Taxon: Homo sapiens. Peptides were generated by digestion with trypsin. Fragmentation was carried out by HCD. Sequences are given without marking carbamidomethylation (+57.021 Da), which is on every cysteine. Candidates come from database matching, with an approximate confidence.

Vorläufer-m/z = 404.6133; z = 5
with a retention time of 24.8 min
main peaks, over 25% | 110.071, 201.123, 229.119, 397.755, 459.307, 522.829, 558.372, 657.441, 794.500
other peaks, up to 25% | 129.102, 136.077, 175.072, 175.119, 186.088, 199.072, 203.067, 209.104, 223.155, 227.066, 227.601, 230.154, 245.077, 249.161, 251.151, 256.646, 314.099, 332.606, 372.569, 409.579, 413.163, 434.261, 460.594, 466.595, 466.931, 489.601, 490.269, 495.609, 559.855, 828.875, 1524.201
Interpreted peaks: 175.119 is y1 +R, 459.307 is y4 +GVK, 230.154 is y4^2, 558.372 is y5 +V, 657.441 is y6 +V, 794.500 is y7 +H, 397.755 is y7^2, 522.829 is y9^2 +HI, 372.569 is y10^3 +A, 434.261 is y12^3 +GQ, 229.119 is b2 +VE, 413.163 is b4-18, 201.123 is a2, 175.072 is int SS, 186.088 is int GQ, 203.067 is int DS, 209.104 is int AH, 223.155 is int HI-28, 227.066 is int ED-18, 245.077 is int ED, 251.151 is int HI, 110.071 is imm(H)
Candidate sequences:
1. VEDSSSNGQAHIHVVGVKR (99%)
Chemical formula: C84H139N29O29
Monoisotopic mass: 2018.0293 Da
Precursor mass error: +0.4 ppm
Bond coverage: 9 of 18
From protein: AT-rich interactive domain-containing protein 2 (ARID2, Q68CP9)
Protein positions: 583-601
Taxon: Homo sapiens
Observed mass: 2018.030 Da
Order not fixed by the main ion series: V1-E2, D3-N7, G8-Q9, H11-I12, G16-K18